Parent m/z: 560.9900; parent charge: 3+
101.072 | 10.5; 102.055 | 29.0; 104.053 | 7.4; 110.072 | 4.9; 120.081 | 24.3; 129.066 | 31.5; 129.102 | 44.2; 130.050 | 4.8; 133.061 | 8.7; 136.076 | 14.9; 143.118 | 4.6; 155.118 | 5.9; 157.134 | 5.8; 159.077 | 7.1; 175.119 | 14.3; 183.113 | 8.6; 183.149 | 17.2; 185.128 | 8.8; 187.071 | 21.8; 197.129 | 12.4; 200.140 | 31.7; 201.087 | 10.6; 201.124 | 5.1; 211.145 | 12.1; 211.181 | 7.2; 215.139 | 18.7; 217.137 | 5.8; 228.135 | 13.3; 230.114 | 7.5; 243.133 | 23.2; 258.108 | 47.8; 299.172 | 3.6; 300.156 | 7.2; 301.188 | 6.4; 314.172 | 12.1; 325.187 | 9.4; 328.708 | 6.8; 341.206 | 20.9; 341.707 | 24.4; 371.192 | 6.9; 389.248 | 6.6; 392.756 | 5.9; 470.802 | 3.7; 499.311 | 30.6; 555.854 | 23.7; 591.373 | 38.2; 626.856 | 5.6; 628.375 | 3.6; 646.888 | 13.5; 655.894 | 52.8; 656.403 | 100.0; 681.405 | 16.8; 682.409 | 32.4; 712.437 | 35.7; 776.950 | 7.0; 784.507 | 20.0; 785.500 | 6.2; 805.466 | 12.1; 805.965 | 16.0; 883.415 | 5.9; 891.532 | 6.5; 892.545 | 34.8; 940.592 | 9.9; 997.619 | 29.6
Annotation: {"175.119": "y1", "389.248": "y3", "656.403": "y6", "328.708": "y6²⁺", "784.507": "y7", "392.756": "y7²⁺", "940.592": "y9", "470.802": "y9²⁺", "997.619": "y10", "499.311": "y10²⁺", "555.854": "y11²⁺", "591.373": "y12²⁺", "655.894": "y13²⁺", "712.437": "y14²⁺", "776.950": "y15²⁺", "805.466": "y16²⁺", "129.066": "b2", "258.108": "b3", "371.192": "b4", "646.888": "y13-H2O²⁺", "101.072": "a2", "230.114": "a3", "157.134": "int. AL-CO", "159.077": "int. GE-CO", "185.128": "int. AL", "187.071": "int. GE", "197.129": "int. LT-H2O", "201.087": "int. EA", "215.139": "int. LT", "228.135": "int. LGG", "243.133": "int. EL", "299.172": "int. ALGG", "300.156": "int. GEL", "314.172": "int. LEA", "102.055": "immonium E", "805.965": "y16²⁺+i"}
Assignment: AGELEALGGVKPAVLTR (strong, 90%)
Mods: none; Molecular formula: C74H129N21O23; Calculated monoisotopic mass: 1679.9570 Da; Bonds covered: 12 of 16; Organism: Homo sapiens; Observed mass: 1679.948 Da

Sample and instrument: Sample from Homo sapiens. The data were collected using HCD fragmentation.